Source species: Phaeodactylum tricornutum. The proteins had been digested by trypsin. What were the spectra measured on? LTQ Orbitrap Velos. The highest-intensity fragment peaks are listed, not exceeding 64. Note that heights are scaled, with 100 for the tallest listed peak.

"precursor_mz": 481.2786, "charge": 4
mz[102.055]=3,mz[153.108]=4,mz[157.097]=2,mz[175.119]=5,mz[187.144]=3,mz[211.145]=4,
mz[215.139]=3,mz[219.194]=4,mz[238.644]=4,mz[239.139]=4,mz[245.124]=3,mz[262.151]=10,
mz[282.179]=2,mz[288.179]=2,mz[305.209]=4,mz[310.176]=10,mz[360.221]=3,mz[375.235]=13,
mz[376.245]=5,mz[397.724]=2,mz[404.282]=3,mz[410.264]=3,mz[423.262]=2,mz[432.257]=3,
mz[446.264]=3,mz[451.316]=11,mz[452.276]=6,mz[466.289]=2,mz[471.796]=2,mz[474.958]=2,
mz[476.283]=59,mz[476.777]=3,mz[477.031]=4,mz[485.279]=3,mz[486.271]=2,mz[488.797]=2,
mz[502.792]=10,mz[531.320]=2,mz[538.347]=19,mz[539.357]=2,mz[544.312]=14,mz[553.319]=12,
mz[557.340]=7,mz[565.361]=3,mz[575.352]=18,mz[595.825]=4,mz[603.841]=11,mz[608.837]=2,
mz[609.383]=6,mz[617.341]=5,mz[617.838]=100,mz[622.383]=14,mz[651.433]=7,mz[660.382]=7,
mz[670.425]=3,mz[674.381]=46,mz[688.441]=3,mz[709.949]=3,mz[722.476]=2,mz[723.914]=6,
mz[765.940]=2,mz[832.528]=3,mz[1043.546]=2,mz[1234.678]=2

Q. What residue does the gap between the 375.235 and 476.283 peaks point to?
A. The residue matching the gap of 101.048 is threonine (T), residue mass 101.048.

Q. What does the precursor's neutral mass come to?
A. That works out to 1921.085 Da: (m/z − 1.00728) × 4.

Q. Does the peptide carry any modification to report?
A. Yes. To report: an iTRAQ 8-plex tag on the N-terminus.

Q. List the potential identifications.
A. [+304.2054]-AFDRPITELVTLSR
P(correct): 99%

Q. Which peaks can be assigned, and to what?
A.
- b8^2, 617.838
- y4, 476.283
- b9^2, 674.381
- y5, 575.352
- b7-H2O^2, 544.312
- y3, 375.235
- b7^2, 553.319
- b6^2, 502.792
- y2, 262.151
- y5-H2O, 557.340
- b10^2, 723.914
- y1, 175.119
- b1, 376.245
- y4^2, 238.644
- int. PI, 211.145
- precursor-NH3^4, 477.031
- imm. E, 102.055
- int. IT-CO, 187.144
- y2-NH3, 245.124
- precursor-H2O^4, 476.777
- y6, 688.441
- y6-H2O, 670.425
- int. IT, 215.139
- b8-H2O^2, 608.837
- b4^2, 397.724
- b8, 1234.678
- y5^2, 288.179

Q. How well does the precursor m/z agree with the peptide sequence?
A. Theoretical m/z 481.2808; mass error -4.5 ppm.

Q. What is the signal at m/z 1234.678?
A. At m/z 1234.678 the ion is b8, which denotes the first 8 residues (AFDRPITE), charge 1+.

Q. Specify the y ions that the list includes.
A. y1, y2, y3, y4, y5 and y6.